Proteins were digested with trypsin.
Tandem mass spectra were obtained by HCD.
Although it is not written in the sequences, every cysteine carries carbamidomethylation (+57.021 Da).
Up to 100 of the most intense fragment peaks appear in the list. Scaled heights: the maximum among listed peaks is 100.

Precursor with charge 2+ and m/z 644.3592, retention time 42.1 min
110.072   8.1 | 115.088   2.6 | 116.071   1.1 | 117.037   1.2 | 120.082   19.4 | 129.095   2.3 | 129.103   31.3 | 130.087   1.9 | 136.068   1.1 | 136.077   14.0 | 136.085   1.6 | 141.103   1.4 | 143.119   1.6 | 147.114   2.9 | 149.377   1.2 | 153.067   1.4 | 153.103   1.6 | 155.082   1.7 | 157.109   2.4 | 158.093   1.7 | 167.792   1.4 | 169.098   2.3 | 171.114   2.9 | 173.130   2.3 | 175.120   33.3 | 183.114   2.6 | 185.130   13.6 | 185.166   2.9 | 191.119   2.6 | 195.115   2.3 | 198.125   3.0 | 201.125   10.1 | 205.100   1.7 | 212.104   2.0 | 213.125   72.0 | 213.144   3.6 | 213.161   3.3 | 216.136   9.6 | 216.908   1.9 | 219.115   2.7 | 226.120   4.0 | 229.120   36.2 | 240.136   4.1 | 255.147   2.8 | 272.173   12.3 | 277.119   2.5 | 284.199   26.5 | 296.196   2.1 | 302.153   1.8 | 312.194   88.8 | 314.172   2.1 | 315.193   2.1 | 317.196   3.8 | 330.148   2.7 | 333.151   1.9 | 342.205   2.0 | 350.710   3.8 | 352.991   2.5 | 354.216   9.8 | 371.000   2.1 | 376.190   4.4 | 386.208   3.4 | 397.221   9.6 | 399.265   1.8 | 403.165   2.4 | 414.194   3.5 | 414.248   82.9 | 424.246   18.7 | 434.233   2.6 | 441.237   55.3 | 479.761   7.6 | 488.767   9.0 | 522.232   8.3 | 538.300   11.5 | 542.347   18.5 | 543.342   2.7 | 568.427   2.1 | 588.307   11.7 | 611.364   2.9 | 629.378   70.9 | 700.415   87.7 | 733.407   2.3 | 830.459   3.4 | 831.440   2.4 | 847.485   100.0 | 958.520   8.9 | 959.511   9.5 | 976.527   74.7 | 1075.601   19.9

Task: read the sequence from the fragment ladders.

Precursor record: m/z 644.3592 | charge 2+ | neutral mass 1286.704 Da.

y series | from C-terminus | start H2O + H+ (19.018):
y1 175.120: +156.102 = R
y3 317.196: +142.076 = a mass that would fit A + A
y4 414.248: +97.052 = P
y5 542.347: +128.099 = K
y6 629.378: +87.031 = S
y7 700.415: +71.037 = A
y8 847.485: +147.070 = F
y9 976.527: +129.042 = E
y10 1075.601: +99.074 = V
Beyond the last y ion, up to the whole peptide (MH+): 212.11 = a gap (residues unknown)

b ions: N-terminus first, starting mass one proton (1.007):
b ion 213.125: +212.118 = a gap (residues unknown)
b ion 312.194: +99.069 = V
b ion 441.237: +129.043 = E
b ion 588.307: +147.070 = F

Partial sequence: {212.118}VEFASKP{142.076}R.

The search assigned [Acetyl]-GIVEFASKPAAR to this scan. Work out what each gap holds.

212.118 Da is [Acetyl]-GI, whose residues add up to 212.116.
142.076 Da is AA, whose residues add up to 142.074.
Total: 1286.698 Da calculated, 1286.704 Da from the precursor.

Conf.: 99%
Marked peaks: 120.082 imm. F; 141.103 internal PA-CO; 157.109 y1-H2O; 158.093 y1-NH3; 169.098 internal PA; 175.120 y1; 185.130 a2; 185.166 internal IV-CO; 191.119 internal FA-CO; 195.115 b2-H2O; 198.125 internal SK-H2O; 201.125 internal VE-CO; 213.125 b2; 213.161 internal IV; 216.136 internal SK; 219.115 internal FA; 229.120 internal VE; 240.136 internal PAA; 277.119 internal EF; 284.199 a3; 312.194 b3; 315.193 y6++; 317.196 y3; 342.205 internal IVE; 350.710 y7++; 376.190 internal VEF; 397.221 y4-NH3; 414.248 y4; 424.246 y8++; 441.237 b4; 479.761 y9-H2O++; 488.767 y9++; 538.300 y10++; 542.347 y5; 588.307 b5; 611.364 y6-H2O; 629.378 y6; 700.415 y7; 830.459 y8-NH3; 847.485 y8; 958.520 y9-H2O; 976.527 y9; 1075.601 y10